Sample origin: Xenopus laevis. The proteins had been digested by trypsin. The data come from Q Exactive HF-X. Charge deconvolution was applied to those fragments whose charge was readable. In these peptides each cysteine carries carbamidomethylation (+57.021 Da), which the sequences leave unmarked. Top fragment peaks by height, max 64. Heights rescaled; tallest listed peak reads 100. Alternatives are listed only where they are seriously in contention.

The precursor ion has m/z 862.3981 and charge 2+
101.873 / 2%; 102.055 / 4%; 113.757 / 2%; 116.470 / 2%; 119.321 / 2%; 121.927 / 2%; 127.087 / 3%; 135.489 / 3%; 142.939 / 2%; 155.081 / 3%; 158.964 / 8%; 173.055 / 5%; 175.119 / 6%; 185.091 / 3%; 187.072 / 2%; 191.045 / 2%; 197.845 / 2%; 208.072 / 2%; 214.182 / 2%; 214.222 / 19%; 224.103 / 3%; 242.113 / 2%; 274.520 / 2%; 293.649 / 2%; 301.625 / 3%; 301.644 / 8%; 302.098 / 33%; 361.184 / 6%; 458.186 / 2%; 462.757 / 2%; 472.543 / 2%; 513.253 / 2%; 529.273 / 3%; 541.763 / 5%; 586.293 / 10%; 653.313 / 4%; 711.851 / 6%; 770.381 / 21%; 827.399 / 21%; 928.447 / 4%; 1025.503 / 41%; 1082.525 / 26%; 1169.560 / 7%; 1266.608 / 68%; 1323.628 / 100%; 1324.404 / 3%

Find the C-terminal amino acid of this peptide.
R (arginine).

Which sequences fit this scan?
DGEVGPSGPTGPSGPAGER
Estimated confidence: confident, 99%
Competing matches: -

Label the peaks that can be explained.
102.055 (Imm-E) | 127.087 (internal-GP-CO) | 155.081 (internal-GP) | 173.055 (b2) | 175.119 (y1) | 185.091 (internal-PS) | 187.072 (internal-GE) | 224.103 (internal-GPS-H2O) | 242.113 (internal-GPS) | 302.098 (b3) | 361.184 (y3) | 458.186 (b5) | 513.253 (y11++) | 529.273 (y5) | 541.763 (y12++) | 586.293 (y6) | 653.313 (y15-H2O++) | 711.851 (y16++) | 770.381 (y8) | 827.399 (y9) | 928.447 (y10) | 1025.503 (y11) | 1082.525 (y12) | 1169.560 (y13) | 1266.608 (y14) | 1323.628 (y15)

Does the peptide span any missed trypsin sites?
No.